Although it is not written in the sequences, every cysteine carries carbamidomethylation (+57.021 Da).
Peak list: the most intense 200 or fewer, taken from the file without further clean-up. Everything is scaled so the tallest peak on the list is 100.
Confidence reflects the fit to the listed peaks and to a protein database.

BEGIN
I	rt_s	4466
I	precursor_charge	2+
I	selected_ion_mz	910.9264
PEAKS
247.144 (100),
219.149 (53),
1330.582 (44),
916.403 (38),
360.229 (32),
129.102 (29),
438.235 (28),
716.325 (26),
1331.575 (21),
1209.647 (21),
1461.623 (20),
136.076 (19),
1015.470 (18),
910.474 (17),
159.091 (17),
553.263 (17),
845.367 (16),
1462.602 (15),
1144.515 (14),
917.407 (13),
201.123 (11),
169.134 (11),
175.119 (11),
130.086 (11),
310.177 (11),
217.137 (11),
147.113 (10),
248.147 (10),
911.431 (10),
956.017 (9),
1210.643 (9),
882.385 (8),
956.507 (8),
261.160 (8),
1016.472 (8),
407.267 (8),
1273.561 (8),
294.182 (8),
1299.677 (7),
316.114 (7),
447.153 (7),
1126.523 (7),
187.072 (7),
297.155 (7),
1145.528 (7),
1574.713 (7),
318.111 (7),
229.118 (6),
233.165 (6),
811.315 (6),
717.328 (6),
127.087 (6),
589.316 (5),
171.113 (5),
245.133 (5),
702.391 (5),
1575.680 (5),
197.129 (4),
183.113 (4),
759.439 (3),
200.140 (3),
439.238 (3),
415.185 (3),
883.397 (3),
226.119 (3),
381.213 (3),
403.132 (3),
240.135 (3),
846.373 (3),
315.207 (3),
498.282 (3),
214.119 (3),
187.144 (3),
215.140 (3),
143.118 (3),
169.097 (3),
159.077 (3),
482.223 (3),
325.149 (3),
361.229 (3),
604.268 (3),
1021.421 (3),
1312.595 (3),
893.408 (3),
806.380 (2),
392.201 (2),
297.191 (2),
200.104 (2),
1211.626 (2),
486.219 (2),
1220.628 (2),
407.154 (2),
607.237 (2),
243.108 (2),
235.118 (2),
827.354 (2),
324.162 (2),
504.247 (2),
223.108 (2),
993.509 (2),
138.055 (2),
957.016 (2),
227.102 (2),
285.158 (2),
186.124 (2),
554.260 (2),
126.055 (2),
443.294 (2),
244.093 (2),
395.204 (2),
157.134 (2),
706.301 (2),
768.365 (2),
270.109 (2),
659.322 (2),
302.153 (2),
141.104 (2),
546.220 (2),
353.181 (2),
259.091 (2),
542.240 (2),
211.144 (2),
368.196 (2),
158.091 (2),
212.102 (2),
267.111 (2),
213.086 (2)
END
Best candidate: VFLMGEEVAEYDGAYK [near certain]
Modifications: none
Elemental formula: C83H121N17O27S
Calculated monoisotopic mass: 1819.8339 Da
Species: Dreissena polymorpha
Residues the ladder does not order: V1-F2
Fragment ions:
  147.113 y_1
  310.177 y_2
  381.213 y_3
  438.235 y_4
  553.263 y_5
  716.325 y_6
  845.367 y_7
  916.403 y_8
  1015.470 y_9
  1144.515 y_10
  1273.561 y_11
  1330.582 y_12
  1461.623 y_13
  1574.713 y_14
  247.144 b_2
  360.229 b_3
  806.380 b_7
  129.102 y_1-H2O
  130.086 y_1-NH3
  827.354 y_7-H2O
  659.322 b_6-H2O
  219.149 a_2
  143.118 VA-CO internal
  159.077 GE-CO internal
  171.113 VA internal
  187.072 GE internal
  201.123 EV-CO internal
  217.137 LM-CO internal
  229.118 EV internal
  233.165 FL-CO internal
  244.093 DGA internal
  245.133 LM internal
  259.091 EE internal
  261.160 FL internal
  302.153 LMG internal
  316.114 GEE internal
  318.111 MGE internal
  392.201 FLM internal
  407.154 YDGA internal
  415.185 GEEV internal
  447.153 MGEE internal
  136.076 imm(Y)
  248.147 b_2 13C
  361.229 b_3 13C
  439.238 y_4 13C
  717.328 y_6 13C
  846.373 y_7 13C
  917.407 y_8 13C
  1016.472 y_9 13C
  1145.528 y_10 13C
  1331.575 y_12 13C

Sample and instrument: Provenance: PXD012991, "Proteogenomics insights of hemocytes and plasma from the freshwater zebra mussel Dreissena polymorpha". Sampled organism(s): Dreissena polymorpha. Protein cleavage by trypsin. Acquisition instrument: Q Exactive.